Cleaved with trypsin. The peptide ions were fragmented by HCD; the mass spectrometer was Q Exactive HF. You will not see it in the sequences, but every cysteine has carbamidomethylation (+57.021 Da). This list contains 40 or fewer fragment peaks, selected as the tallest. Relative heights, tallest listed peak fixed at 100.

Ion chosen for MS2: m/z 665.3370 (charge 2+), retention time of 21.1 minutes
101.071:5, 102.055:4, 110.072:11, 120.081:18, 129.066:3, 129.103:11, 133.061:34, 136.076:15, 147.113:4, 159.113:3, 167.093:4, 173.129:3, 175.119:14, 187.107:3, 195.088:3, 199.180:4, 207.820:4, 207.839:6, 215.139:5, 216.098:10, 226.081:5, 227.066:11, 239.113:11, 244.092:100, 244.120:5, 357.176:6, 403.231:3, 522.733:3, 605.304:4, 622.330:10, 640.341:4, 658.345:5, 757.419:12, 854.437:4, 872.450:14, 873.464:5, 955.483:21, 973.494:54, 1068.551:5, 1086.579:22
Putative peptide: QDIIEGEGLEAR, low
Assigned peaks:
a1	101.071
immonium E	102.055
y1	175.119
a2	216.098
b2-H2O	226.081
b2-NH3	227.066
b2	244.092
b3	357.176
y9	973.494
y10	1086.579